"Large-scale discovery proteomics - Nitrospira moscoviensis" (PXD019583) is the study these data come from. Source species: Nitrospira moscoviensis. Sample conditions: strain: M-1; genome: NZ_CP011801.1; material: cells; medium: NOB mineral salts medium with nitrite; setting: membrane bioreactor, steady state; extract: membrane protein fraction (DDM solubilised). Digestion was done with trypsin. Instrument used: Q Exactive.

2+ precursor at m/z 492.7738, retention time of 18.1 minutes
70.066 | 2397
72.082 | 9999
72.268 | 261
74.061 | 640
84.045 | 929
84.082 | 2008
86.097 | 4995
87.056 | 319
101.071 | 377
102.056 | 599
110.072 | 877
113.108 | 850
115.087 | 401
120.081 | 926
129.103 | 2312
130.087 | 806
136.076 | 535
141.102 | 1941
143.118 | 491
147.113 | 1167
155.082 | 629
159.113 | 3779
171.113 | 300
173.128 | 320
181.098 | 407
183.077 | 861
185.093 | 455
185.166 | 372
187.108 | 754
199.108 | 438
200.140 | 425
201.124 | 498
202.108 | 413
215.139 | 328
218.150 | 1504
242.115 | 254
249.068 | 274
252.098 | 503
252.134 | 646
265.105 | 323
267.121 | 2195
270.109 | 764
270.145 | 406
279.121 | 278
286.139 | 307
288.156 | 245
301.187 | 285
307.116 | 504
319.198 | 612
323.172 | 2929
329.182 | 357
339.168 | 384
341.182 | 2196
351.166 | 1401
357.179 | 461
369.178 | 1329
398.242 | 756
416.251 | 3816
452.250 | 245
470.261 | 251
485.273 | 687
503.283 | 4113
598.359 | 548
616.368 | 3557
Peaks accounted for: 147.11 y1+ +K; 218.15 y2+ +A; 319.20 y3+ +T; 416.25 y4+ +P; 503.28 y5+ +S; 616.37 y6+ +L; 183.08 b2+ +[Gln->pyro-Glu]-QA; 270.11 b3+ +S; 369.18 b4+ +V; 129.10 y1-H2O+; 130.09 y1-NH3+; 200.14 y2-H2O+; 201.12 y2-NH3+; 301.19 y3-H2O+; 398.24 y4-H2O+; 485.27 y5-H2O+; 598.36 y6-H2O+; 252.10 b3-H2O+; 351.17 b4-H2O+; 84.05 a1+; 155.08 a2+; 242.12 a3+; 341.18 a4+; 159.11 int(SV-CO); 171.11 int(PT-CO); 181.10 int(PT-H2O); 185.09 int(SP); 187.11 int(SV); 199.11 int(PT); 252.13 int(PTA-H2O); 270.15 int(PTA); 286.14 int(SPT); 357.18 int(SPTA); 70.07 imm(P); 72.08 imm(V); 74.06 imm(T); 84.08 imm(K-NH3); 86.10 imm(L/I); 101.07 imm(Q)
Putative peptide: [Gln->pyro-Glu]-QASVLSPTAK - very high
PTMs: cyclisation to pyroglutamate on the N-terminus
Elemental formula: C43H73N11O15
Error: +4.3 ppm
Intensity explained: 78%
Source protein: Putative Outer membrane chaperone Skp (Modular protein) (NITMOv2_3539, A0A0K2GG71)
Residues: 141-150
Measured neutral mass: 983.533 Da